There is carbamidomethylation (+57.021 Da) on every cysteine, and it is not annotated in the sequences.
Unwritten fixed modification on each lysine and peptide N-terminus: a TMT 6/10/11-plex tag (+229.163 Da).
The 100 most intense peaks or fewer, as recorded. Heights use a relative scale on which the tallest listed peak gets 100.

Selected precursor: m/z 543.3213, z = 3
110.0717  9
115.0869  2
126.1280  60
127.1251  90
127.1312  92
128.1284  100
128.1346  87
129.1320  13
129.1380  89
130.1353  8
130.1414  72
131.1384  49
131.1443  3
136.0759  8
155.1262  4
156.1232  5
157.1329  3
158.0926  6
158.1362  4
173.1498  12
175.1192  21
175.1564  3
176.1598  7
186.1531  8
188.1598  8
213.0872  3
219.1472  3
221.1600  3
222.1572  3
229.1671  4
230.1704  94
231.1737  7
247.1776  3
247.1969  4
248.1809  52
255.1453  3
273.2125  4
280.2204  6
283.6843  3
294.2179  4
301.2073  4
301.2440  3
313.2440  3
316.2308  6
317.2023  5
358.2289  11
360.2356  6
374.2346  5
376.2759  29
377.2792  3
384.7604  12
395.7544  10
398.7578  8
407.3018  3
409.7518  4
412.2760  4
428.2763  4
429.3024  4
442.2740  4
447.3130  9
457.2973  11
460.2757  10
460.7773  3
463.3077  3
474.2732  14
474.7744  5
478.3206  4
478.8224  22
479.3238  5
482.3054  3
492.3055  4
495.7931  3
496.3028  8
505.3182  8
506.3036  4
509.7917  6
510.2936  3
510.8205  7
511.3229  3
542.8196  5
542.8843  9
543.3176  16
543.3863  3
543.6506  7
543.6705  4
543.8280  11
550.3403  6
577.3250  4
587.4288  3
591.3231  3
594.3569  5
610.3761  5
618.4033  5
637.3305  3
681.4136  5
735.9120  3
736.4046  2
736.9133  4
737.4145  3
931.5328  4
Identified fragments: y1 = 376.28 | y2 = 447.31 | y3 = 610.38 | y4 = 681.41 | b1 = 587.43 | b1^2 = 294.22 | b2^2 = 374.23 | b3^2 = 409.75 | b4^2 = 474.27 | b5^2 = 509.79 | b6^2 = 591.32 | y2-H2O = 429.30 | precursor^3 = 543.32 | imm(Y) = 136.08 | tag ion = 230.17 | tag reporter = 126.13 | tag reporter = 127.13 | tag reporter = 127.13 | tag reporter = 128.13 | tag reporter = 128.13 | tag reporter = 129.13 | tag reporter = 129.14 | tag reporter = 130.14 | tag reporter = 130.14 | tag reporter = 131.14 | tag reporter = 131.14 | tag ion 13C = 231.17 | y1 13C = 377.28 | b4^2 13C = 474.77 | b5^2 13C = 510.29 | precursor^3 13C = 543.65
Shortlist: {"KCAEAYAK": 0.99}
PTMs: only the fixed ones
Elemental formula: C64[13C]12H125N14[15N]3O19S
Precursor error: +3.0 ppm
Explained intensity: 67%
Cleavages seen: 7 of 7
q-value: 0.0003
Protein match: Glycerol-3-phosphate dehydrogenase [NAD(+)] (EHUX00137_LOCUS27898, A0A7S3WME9)
Residues whose order the peaks leave open: none

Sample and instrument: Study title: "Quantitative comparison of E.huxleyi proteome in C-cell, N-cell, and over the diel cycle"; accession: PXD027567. Organism(s): Emiliania huxleyi. The digest was prepared with trypsin. MS2 spectra: HCD, acquired on Q Exactive HF.